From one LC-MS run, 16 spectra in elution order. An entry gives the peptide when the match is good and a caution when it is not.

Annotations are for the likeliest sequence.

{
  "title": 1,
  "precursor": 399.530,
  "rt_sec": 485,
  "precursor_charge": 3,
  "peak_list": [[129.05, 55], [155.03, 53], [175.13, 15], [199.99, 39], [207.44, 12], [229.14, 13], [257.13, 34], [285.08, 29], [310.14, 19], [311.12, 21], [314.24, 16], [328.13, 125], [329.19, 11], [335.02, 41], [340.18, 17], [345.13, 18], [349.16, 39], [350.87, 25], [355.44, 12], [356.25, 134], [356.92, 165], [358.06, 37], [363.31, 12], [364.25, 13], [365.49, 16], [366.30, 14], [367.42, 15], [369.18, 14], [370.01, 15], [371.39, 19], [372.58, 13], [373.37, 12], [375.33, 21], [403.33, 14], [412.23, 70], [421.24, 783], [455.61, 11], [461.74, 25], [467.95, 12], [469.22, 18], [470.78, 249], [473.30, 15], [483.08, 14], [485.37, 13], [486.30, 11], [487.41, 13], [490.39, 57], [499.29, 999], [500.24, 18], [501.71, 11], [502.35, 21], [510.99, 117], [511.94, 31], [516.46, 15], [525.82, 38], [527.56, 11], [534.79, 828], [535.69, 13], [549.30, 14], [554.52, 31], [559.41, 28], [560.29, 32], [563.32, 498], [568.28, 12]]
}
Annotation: 129.05 = b2, 257.13 = b4, 328.13 = a5, 349.16 = y6(2+), 356.25 = b5, 356.92 = y11(3+), 421.24 = y8(2+), 470.78 = y9(2+), 499.29 = y10(2+), 534.79 = y11(2+), 560.29 = y5, 563.32 = y12(2+)
Proposed peptides:
#1 AGAGVGSHSST[Dehydrated]QR [possible]
#2 AGAGVGSHSS[Dehydrated]TQR [unlikely]
#3 AGAGVGSHS[Dehydrated]STQR [unlikely]
Observed mass: 1195.568 Da

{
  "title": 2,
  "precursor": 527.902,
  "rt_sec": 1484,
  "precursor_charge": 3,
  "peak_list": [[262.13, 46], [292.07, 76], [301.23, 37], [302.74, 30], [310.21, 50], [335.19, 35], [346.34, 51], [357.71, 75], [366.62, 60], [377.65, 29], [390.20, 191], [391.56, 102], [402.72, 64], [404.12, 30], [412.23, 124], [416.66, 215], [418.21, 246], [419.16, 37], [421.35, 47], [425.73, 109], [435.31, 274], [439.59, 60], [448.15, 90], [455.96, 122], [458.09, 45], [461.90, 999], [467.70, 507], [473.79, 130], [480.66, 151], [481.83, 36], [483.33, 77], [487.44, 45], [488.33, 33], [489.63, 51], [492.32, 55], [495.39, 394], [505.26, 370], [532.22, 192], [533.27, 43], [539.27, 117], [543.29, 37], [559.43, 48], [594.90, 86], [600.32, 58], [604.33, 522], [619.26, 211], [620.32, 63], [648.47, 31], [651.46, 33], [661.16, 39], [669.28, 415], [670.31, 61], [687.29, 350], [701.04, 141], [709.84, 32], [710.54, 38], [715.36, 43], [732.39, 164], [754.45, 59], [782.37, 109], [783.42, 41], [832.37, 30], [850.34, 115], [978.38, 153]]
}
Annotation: 262.13 = y2, 366.62 = y6(2+), 390.20 = y3, 416.66 = b7-H2O(2+), 425.73 = b7(2+), 448.15 = y7(2+), 480.66 = b8-H2O(2+) or y12(3+), 505.26 = y4, 539.27 = b9(2+), 543.29 = b4, 600.32 = b5, 604.33 = y5, 669.28 = b6-H2O, 670.31 = b6-H2O M+1, 687.29 = b6, 715.36 = y6-NH3, 732.39 = y6, 832.37 = b7-H2O, 850.34 = b7, 978.38 = b8
Proposed peptides:
#1 [Formyl]-NRDEGSYQVDQSR [likely]
Observed mass: 1580.684 Da

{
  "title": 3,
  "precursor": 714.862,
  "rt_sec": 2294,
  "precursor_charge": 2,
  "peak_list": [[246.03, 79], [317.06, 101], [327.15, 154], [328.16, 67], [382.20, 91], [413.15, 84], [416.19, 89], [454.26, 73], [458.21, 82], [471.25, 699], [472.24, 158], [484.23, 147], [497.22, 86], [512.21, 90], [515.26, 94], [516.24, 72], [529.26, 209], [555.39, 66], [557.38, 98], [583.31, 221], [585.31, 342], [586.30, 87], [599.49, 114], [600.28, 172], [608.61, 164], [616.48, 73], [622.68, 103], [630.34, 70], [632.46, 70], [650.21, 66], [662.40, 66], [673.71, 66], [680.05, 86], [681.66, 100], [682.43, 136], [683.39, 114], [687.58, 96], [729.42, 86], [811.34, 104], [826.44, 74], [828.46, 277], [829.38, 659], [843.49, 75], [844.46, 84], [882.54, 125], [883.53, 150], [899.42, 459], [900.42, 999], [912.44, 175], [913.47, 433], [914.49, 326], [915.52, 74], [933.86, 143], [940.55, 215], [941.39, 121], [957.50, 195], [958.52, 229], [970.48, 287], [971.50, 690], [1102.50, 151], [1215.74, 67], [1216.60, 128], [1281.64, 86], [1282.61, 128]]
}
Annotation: 327.15 = b3, 454.26 = y4-NH3, 458.21 = b4, 471.25 = y4, 472.24 = y4 M+1, 512.21 = b5-NH3, 529.26 = b5, 583.31 = b6-NH3, 585.31 = y5, 586.30 = y5 M+1, 600.28 = b6, 729.42 = b7, 811.34 = y7-H2O, 826.44 = b8-H2O, 829.38 = y7, 844.46 = b8, 900.42 = y8, 958.52 = b9, 971.50 = y9, 1102.50 = y10, 1216.60 = y11, 1282.61 = b12
Proposed peptides:
#1 VLNMAAEN[Deamidated]NPNIK [possible]
#2 VLNMAAENN[Deamidated]PNIK [possible]
Observed mass: 1427.709 Da

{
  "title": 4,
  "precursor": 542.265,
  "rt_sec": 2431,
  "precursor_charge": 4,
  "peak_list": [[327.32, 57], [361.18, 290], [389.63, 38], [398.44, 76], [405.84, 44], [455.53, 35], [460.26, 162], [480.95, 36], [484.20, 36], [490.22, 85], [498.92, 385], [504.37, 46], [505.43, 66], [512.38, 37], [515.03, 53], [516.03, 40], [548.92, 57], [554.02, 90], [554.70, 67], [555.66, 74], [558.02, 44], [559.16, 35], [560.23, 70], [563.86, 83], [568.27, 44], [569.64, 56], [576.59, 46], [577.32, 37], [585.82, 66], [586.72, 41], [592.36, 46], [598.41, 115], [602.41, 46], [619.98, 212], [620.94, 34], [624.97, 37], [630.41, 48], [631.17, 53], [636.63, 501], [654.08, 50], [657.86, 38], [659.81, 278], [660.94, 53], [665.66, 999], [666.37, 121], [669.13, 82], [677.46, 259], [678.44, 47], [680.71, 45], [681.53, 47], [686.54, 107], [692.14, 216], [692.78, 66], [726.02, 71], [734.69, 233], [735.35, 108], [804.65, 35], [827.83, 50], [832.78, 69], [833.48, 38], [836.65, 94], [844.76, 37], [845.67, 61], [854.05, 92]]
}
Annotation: 361.18 = y3, 460.26 = y4, 498.92 = y8(2+) or b13(3+), 554.02 = y9-H2O(2+), 598.41 = y15(3+), 619.98 = y10(2+), 636.63 = y16(3+), 665.66 = y17(3+), 677.46 = y11(2+), 734.69 = y12(2+), 854.05 = b15(2+)
Proposed peptides:
#1 GNSDKPVN[Deamidated]DNQWHNVVVSR [possible]
#2 GNSDKPVNDN[Deamidated]QWHNVVVSR [unlikely]
#3 GN[Deamidated]SDKPVNDNQWHNVVVSR [unlikely]
#4 GNSDKPVNDNQ[Deamidated]WHNVVVSR [unlikely]
Observed mass: 2165.031 Da

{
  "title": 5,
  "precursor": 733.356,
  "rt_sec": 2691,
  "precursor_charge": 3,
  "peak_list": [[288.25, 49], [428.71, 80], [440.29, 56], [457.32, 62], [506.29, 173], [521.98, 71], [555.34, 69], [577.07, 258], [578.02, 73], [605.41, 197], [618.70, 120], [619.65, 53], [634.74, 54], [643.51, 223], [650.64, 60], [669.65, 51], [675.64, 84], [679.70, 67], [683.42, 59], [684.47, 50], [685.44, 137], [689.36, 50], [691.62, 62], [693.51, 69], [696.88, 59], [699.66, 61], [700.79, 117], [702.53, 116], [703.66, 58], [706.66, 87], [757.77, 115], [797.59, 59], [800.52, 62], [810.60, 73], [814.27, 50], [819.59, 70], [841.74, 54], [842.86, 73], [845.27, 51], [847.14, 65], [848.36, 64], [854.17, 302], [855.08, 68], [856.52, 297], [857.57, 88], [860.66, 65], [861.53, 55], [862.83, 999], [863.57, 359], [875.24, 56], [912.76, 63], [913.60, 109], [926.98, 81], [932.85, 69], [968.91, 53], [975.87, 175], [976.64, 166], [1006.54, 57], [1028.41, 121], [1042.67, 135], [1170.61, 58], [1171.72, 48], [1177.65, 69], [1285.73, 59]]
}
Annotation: 506.29 = y4, 521.98 = y8(2+), 577.07 = y9-H2O(2+), 605.41 = y5, 618.70 = y15(3+), 643.51 = y10(2+), 675.64 = b18(3+), 685.44 = y17(3+), 700.79 = y11(2+), 702.53 = y6-NH3, 703.66 = y6-NH3 M+1, 757.77 = y12(2+), 797.59 = b14(2+), 847.14 = b15(2+), 854.17 = y14-H2O(2+), 856.52 = y7, 857.57 = y7 M+1, 862.83 = y14(2+), 912.76 = b16(2+), 913.60 = b9, 926.98 = y15(2+), 968.91 = b17(2+), 1028.41 = b10, 1042.67 = y8, 1170.61 = y9, 1171.72 = y9 M+1, 1285.73 = y10
Proposed peptides:
#1 GSSNKPLNDN[Deamidated]QWHNVMISR [probable]
#2 GSSNKPLNDNQ[Deamidated]WHNVMISR [unlikely]
Modifications: deamidation on N10
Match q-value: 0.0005
Observed mass: 2197.046 Da

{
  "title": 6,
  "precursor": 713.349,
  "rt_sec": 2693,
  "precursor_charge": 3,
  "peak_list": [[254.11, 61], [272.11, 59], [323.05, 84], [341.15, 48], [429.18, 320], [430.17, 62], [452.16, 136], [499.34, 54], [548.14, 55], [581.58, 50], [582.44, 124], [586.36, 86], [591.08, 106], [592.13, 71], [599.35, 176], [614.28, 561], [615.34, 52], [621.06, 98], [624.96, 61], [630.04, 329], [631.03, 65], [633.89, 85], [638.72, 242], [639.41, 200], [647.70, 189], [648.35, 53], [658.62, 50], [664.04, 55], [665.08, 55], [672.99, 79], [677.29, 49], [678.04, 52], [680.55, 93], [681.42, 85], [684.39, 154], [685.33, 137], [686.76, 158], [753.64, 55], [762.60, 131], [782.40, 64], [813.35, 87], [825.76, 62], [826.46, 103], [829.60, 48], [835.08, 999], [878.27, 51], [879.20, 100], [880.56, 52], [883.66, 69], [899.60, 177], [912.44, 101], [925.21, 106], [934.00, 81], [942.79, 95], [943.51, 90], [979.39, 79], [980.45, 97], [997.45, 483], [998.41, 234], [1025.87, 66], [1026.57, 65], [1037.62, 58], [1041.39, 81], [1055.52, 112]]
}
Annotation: 272.11 = y2, 323.05 = b4-H2O, 341.15 = b4, 452.16 = b5-H2O, 499.34 = y5-H2O, 614.28 = y6, 615.34 = y6 M+1, 630.04 = y12(2+), 648.35 = b7-H2O, 680.55 = y13(2+), 813.35 = y8, 835.08 = y16(2+), 880.56 = b9, 899.60 = y17(2+), 934.00 = b19(2+) or y18-H2O(2+)
Proposed peptides:
#1 [Formyl]-GPASEPVLTQTSEQAPSSAPR [possible]
#2 GPAS[Formyl]EPVLTQTSEQAPSSAPR [unlikely]
Observed mass: 2137.025 Da

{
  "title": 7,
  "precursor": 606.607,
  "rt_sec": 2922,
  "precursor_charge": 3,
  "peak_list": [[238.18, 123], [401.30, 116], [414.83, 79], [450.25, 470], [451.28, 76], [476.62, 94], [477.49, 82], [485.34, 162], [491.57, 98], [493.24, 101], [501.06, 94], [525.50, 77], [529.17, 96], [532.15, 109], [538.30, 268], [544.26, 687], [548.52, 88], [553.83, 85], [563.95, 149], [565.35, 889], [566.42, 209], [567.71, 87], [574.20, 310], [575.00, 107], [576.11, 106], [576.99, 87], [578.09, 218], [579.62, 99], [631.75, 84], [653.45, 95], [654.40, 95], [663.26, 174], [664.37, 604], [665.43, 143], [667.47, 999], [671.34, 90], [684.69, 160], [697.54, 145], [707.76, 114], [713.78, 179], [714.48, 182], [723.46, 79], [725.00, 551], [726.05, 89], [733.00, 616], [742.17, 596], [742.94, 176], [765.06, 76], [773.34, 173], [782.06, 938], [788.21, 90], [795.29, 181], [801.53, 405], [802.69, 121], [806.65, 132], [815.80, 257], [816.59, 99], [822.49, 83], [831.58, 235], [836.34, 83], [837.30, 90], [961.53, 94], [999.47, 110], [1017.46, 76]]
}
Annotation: 238.18 = b2-H2O, 401.30 = y6(2+), 450.25 = y3, 451.28 = y3 M+1, 485.34 = b4, 565.35 = y4, 566.42 = y4 M+1, 574.20 = y8(2+), 578.09 = b9(2+), 664.37 = y5, 665.43 = y5 M+1, 667.47 = y10(2+), 671.34 = b6, 725.00 = y11(2+), 782.06 = y12(2+), 801.53 = y6, 802.69 = y6 M+1, 822.49 = b13(2+) or y13-H2O(2+), 831.58 = y13(2+), 961.53 = y7, 999.47 = b8-H2O, 1017.46 = b8
Proposed peptides:
#1 [Formyl]-KVNDGEWC[Carbamidomethyl]HVDFQR [likely]
#2 K[Formyl]VNDGEWC[Carbamidomethyl]HVDFQR [unlikely]
Observed mass: 1816.799 Da

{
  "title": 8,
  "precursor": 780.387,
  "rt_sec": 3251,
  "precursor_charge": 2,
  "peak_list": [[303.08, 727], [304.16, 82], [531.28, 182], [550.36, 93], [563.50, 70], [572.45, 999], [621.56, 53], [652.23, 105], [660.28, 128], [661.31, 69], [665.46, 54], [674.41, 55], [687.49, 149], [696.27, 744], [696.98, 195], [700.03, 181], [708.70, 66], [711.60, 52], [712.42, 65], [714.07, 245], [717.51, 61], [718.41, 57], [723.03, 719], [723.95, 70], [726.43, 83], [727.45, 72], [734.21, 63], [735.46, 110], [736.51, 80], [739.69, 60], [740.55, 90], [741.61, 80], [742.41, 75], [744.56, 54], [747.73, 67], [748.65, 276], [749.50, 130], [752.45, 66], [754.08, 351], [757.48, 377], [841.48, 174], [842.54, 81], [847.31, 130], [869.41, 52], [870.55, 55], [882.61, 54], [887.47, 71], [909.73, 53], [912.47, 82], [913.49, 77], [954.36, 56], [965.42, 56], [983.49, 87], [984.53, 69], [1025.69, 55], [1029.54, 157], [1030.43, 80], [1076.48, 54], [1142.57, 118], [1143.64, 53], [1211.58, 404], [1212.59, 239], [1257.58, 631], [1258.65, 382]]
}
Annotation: 303.08 = y3, 531.28 = y5, 572.45 = y10(2+), 660.28 = y6, 661.31 = y6 M+1, 665.46 = y12(2+), 714.07 = y13-H2O(2+), 723.03 = y13(2+), 912.47 = y8-NH3, 1029.54 = b9, 1030.43 = b9 M+1, 1142.57 = b10, 1257.58 = b11, 1258.65 = y11
Proposed peptides:
#1 DS[Formyl]ADTLRLELDAGR [likely]
#2 [Formyl]-DSADTLRLELDAGR [unlikely]
Observed mass: 1558.759 Da

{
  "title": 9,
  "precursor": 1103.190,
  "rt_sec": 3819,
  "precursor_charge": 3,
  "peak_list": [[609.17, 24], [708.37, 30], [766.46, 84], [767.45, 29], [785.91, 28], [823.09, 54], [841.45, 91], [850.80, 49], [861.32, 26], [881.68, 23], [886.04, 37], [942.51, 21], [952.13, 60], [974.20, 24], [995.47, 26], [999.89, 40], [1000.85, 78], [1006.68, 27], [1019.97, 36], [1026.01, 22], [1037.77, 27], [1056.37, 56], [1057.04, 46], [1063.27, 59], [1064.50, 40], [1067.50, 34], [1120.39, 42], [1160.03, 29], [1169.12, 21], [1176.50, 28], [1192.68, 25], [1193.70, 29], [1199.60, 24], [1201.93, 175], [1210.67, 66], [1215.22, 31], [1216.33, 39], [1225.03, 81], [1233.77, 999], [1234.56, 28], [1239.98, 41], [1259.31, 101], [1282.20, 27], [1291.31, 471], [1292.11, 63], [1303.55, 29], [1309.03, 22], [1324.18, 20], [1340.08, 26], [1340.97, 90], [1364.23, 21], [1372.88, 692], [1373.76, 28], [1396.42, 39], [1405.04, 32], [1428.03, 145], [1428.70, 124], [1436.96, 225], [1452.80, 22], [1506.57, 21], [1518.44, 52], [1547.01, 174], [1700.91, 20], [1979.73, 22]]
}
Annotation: 708.37 = b6-H2O, 766.46 = y7, 767.45 = y7 M+1, 785.91 = y14(2+), 841.45 = b7, 881.68 = y8, 886.04 = y16(2+), 942.51 = y17(2+), 995.47 = y9, 1067.50 = b9, 1192.68 = y11-H2O, 1193.70 = y11-NH3, 1210.67 = y11, 1225.03 = y22-H2O(2+) or y22-NH3(2+), 1233.77 = y22(2+), 1291.31 = y23(2+), 1372.88 = y24(2+), 1428.03 = y25-H2O(2+) or y25-NH3(2+), 1436.96 = y25(2+), 1518.44 = y26(2+), 1547.01 = y27(2+)
Proposed peptides:
#1 TLGYQYDPEQLDLAENM[Oxidation]VSQNDGSFISKK picked at isotope +1 [confident]
Modifications: oxidation on M17
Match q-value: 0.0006
Observed mass: 3306.548 Da (M+1 peak)

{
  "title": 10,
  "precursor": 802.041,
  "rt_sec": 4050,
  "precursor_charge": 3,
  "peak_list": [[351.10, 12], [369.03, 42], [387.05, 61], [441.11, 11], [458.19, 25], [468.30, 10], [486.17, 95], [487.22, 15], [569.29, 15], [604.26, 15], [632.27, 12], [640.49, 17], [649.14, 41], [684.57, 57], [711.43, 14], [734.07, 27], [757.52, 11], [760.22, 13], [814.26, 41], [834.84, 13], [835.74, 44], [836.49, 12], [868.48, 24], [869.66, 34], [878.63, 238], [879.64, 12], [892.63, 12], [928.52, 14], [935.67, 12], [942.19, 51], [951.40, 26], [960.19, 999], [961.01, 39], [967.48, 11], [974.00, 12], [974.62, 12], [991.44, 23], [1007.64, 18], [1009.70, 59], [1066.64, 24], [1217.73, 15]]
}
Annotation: 369.03 = b3-H2O, 387.05 = b3, 458.19 = a4, 486.17 = b4, 487.22 = b4 M+1, 649.14 = b5, 684.57 = y13(2+), 734.07 = y14(2+), 868.48 = y8, 878.63 = y16(2+), 960.19 = y17(2+), 1009.70 = y18(2+), 1066.64 = y19(2+)
Proposed peptides:
#1 [Formyl]-DENVYEC[Carbamidomethyl]VAQNSVGEITIHAK [probable]
Modifications: formylation on the N-terminus and carbamidomethylation on C7
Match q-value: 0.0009
Observed mass: 2403.101 Da

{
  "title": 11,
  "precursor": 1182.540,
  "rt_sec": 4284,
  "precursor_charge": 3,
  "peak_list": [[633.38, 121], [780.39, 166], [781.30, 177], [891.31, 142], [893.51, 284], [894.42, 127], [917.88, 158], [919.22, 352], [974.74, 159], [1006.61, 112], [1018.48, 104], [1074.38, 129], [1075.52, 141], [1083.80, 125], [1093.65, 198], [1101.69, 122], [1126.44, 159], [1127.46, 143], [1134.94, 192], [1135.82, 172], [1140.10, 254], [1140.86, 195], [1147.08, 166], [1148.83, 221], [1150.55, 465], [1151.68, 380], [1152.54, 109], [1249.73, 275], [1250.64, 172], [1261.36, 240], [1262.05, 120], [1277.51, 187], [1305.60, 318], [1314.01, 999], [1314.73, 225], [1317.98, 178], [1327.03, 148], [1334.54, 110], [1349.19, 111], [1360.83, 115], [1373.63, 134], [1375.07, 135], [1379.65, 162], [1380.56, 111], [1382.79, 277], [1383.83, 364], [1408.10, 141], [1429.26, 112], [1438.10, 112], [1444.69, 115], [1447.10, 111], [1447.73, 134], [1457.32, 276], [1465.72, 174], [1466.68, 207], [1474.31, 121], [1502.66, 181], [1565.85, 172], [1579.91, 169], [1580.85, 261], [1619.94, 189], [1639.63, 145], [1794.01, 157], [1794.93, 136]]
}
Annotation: 633.38 = y7, 780.39 = y8, 893.51 = y9, 894.42 = y9 M+1, 917.88 = b16-H2O(2+), 919.22 = b7, 1006.61 = y10, 1075.52 = b19-H2O(2+) or y11-H2O, 1093.65 = y11, 1140.10 = b20-H2O(2+), 1150.55 = y12, 1151.68 = y12 M+1, 1249.73 = y13, 1250.64 = y13 M+1, 1314.01 = y26(2+), 1327.03 = b24(2+), 1382.79 = y27(2+), 1383.83 = b25(2+), 1447.10 = y28(2+), 1457.32 = b26(2+), 1465.72 = y15, 1580.85 = y16, 1619.94 = y31(2+)
Proposed peptides:
#1 FC[Carbamidomethyl]SEEEHPMEGPAHLTLN[Deamidated]SEVGSLLFSEGGAGR [unlikely]
Observed mass: 3544.598 Da

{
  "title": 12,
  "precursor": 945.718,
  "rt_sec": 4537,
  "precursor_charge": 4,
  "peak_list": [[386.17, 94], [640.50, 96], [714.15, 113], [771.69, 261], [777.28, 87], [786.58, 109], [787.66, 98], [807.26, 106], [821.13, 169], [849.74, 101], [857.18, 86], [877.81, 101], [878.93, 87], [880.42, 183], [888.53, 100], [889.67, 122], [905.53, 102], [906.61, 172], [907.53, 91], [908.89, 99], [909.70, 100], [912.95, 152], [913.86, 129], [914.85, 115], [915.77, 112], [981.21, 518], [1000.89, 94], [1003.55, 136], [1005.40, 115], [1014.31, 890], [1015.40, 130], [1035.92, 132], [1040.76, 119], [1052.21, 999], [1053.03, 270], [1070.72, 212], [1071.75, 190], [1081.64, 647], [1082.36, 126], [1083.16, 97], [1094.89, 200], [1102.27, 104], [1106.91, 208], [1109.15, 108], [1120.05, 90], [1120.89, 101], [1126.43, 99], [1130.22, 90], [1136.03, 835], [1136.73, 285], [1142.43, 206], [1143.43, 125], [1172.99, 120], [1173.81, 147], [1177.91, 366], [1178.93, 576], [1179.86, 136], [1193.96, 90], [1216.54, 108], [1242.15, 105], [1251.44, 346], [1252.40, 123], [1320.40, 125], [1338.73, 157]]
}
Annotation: 386.17 = b3, 640.50 = b11(2+), 714.15 = b12(2+) or y19(3+), 777.28 = b20(3+) or y14(2+), 786.58 = y7, 821.13 = b14(2+), 877.81 = b15(2+), 880.42 = y23(3+), 905.53 = y8-H2O, 1014.31 = y18(2+), 1052.21 = y28(3+), 1070.72 = y19(2+), 1094.89 = y29(3+), 1120.05 = y20(2+), 1177.91 = y21(2+), 1251.44 = y22(2+), 1338.73 = y12
Proposed peptides:
#1 [Formyl]-EVELKPYIAAHFDVLPTEFTLGDDKHYGGFTNK [possible]
Observed mass: 3778.843 Da

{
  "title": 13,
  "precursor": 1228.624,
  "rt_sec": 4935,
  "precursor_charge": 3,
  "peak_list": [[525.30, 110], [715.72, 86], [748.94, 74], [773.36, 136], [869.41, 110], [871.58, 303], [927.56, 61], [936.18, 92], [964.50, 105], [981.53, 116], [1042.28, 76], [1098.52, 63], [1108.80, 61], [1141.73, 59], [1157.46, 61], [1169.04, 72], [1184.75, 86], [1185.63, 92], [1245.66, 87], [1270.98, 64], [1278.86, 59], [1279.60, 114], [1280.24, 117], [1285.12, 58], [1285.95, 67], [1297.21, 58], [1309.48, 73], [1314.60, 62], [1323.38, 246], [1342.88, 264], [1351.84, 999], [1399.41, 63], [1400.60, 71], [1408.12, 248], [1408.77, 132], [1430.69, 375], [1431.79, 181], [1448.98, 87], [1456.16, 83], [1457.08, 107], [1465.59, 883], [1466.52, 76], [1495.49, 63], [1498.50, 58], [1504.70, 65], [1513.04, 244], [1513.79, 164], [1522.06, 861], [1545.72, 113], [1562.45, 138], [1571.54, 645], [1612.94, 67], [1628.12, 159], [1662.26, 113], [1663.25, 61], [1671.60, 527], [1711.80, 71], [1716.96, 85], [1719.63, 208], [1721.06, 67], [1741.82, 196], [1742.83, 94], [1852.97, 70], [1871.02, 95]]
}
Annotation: 525.30 = b6-H2O, 773.36 = y13(2+), 869.41 = y7, 871.58 = y15(2+), 936.18 = y16(2+), 964.50 = b10-H2O, 1098.52 = y9, 1245.66 = y10, 1279.60 = y23(2+), 1323.38 = y24(2+), 1351.84 = y25(2+), 1408.12 = y26(2+) or b28(2+), 1430.69 = y12, 1431.79 = y12 M+1, 1456.16 = y27-H2O(2+) or b29-H2O(2+), 1465.59 = y27(2+) or b29(2+), 1522.06 = y28(2+), 1545.72 = y13, 1562.45 = y29-H2O(2+), 1571.54 = y29(2+), 1628.12 = y30(2+), 1662.26 = b32(2+), 1671.60 = y31(2+), 1719.63 = b33(2+), 1721.06 = y32(2+), 1741.82 = y15, 1742.83 = y15 M+1, 1852.97 = y16-H2O, 1871.02 = y16
Proposed peptides:
#1 DGAVSLVINLGSGAFEAIVEPVN[Deamidated]GKFNDNAWHDVK [probable]
Modifications: deamidation on N23
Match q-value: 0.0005
Observed mass: 3682.850 Da

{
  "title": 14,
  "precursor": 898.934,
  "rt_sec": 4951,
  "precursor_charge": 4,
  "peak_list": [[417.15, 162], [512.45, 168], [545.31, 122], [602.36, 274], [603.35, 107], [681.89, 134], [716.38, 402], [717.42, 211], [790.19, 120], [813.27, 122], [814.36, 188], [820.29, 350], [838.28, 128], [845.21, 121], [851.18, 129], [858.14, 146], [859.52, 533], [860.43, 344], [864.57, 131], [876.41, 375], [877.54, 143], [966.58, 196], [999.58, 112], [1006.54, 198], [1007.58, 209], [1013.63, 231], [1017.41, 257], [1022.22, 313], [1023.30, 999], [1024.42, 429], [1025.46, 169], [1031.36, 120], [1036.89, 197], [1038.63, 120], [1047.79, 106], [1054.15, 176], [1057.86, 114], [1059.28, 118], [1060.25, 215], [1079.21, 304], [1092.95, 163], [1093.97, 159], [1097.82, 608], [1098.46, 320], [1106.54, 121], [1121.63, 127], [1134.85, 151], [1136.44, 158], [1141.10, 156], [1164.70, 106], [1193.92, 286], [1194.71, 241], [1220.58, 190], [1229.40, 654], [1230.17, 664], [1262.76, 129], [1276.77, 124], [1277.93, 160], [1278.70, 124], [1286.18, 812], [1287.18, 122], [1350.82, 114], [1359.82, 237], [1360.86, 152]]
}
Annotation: 417.15 = y3, 512.45 = y8(2+), 545.31 = y4, 602.36 = y5, 603.35 = y5 M+1, 716.38 = y6, 717.42 = y6 M+1, 859.52 = b16(2+), 876.41 = y7, 877.54 = y7 M+1, 1006.54 = y8-NH3, 1022.22 = b19(2+), 1023.30 = y8, 1024.42 = y8 M+1, 1164.70 = b11, 1193.92 = b22(2+), 1229.40 = b23(2+), 1276.77 = b24-H2O(2+)
Proposed peptides:
#1 EGFQGC[Carbamidomethyl]LASVDLNGRLPDLIS[Formyl]DALFC[Carbamidomethyl]NGQIER [unlikely]
Observed mass: 3591.707 Da

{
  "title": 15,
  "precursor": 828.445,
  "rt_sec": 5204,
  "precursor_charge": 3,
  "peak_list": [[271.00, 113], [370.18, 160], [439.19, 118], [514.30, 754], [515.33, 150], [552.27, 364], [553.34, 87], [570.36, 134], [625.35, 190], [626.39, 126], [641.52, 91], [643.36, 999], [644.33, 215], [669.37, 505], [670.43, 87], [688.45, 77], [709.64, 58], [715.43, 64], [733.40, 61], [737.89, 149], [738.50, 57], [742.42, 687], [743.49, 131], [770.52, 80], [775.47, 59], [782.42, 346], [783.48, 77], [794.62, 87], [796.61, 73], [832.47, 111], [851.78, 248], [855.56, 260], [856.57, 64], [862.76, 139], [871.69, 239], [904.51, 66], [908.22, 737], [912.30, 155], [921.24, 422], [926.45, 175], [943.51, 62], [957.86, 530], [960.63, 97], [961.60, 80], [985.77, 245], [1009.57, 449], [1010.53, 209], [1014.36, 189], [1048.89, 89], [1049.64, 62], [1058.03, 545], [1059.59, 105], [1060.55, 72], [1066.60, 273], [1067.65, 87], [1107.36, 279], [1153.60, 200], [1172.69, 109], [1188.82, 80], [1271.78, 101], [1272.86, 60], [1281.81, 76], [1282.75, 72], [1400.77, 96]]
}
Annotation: 271.00 = b3, 370.18 = b4, 439.19 = b5-H2O, 514.30 = y5, 515.33 = y5 M+1, 552.27 = b6-H2O, 553.34 = b6-H2O M+1, 570.36 = b6, 625.35 = y6-H2O, 641.52 = b14(2+), 643.36 = y6, 644.33 = y6 M+1, 669.37 = b7, 670.43 = b7 M+1, 709.64 = y14(2+), 737.89 = y15(2+), 742.42 = y7, 743.49 = y7 M+1, 770.52 = b16-H2O(2+), 782.42 = b8, 783.48 = b8 M+1, 794.62 = y16(2+), 851.78 = y17(2+), 855.56 = y8, 856.57 = y8 M+1, 871.69 = b18(2+), 908.22 = y18(2+), 921.24 = b19(2+), 926.45 = y9, 957.86 = y19(2+), 985.77 = b20(2+), 1009.57 = b10, 1010.53 = b10 M+1, 1014.36 = y20(2+), 1058.03 = y21(2+), 1066.60 = b11, 1067.65 = b11 M+1, 1107.36 = y22(2+), 1153.60 = b12, 1281.81 = b14, 1282.75 = b14 M+1
Proposed peptides:
#1 [Formyl]-NGAVSLVINLGSGAFEALVEPVNGK [probable]
Modifications: formylation on the N-terminus
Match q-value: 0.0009
Observed mass: 2482.313 Da

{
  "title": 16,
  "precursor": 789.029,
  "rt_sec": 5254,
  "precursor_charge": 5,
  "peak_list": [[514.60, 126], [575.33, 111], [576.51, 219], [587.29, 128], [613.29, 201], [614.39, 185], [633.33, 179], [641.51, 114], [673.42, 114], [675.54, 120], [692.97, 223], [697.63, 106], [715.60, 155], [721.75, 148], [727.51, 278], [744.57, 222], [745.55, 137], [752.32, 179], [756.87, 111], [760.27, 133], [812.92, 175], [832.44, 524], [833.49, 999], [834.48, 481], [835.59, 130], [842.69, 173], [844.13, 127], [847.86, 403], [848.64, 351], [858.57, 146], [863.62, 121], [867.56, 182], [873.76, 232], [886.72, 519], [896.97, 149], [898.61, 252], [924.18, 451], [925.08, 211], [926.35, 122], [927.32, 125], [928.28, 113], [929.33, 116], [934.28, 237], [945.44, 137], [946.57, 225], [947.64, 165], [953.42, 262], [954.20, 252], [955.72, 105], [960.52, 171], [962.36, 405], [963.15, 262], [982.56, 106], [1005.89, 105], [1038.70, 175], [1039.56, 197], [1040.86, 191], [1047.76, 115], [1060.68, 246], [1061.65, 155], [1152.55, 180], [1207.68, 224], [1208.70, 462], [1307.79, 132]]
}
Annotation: 847.86 = y15(2+), 926.35 = b8, 962.36 = y18(2+), 1039.56 = b9, 1047.76 = y20(2+), 1152.55 = b10
Proposed peptides:
#1 TATNMMYLLLIGAQVLLGIGATPVQPLGVSYIDDHVR picked at isotope +1 [probable]
Modifications: none
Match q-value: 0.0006
Observed mass: 3940.109 Da (M+1 peak)

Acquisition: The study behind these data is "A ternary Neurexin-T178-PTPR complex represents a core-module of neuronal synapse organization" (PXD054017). Species in the dataset: Mus musculus and Rattus norvegicus. The sample: material: brain membrane fraction; treatment: affinity purification with anti-NRX1-3; method: Orbitrap Elite, CID top10. The proteins were cleaved with trypsin. Fragmentation was carried out by CID. Expect fragment mass errors of up to 0.5 m/z.